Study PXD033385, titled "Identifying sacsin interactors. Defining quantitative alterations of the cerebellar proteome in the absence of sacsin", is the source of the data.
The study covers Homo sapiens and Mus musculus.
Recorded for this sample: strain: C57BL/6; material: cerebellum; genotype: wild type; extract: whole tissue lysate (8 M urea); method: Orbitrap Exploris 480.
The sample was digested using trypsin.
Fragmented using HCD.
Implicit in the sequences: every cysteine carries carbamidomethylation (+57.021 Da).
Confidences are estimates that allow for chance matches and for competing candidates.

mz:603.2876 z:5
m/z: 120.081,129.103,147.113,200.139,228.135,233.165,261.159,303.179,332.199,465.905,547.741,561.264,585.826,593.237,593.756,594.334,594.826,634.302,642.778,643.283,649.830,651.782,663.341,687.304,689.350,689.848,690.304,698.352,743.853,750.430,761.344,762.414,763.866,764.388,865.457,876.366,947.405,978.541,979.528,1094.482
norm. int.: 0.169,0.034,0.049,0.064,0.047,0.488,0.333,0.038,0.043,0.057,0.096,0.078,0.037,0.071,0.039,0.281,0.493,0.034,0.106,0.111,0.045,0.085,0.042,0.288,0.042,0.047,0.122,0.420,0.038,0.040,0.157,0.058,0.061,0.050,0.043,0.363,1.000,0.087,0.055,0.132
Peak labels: y13++ (698.352), b13++ (687.304), b12-NH3++ (643.283), b12-H2O++ (642.778), b12++ (651.782), b11-H2O++ (593.237), y14++ (763.866), y7 (762.414), y13+++ (465.905), y1 (147.113), y13-NH3++ (689.848), y12++ (649.830), y13-H2O++ (689.350), y6 (663.341), b14++ (743.853), y1-H2O (129.103)
Potential peptides: {"TMHGHDHNVSSVAIMPNGDHIVSASRDK": 0.90}
PTMs: none
Order not fixed by the main ion series: T1-V12, N17-I21, S23-D27
Likely interfering peptide: LFADAEEEQR, charge 2, m/z 604.28; its peaks: b2 (261.159), y2 (303.179), b3 (332.199), y4 (561.264), y5 (690.304), y6 (761.344), y7 (876.366), y8 (947.405), y9 (1094.482)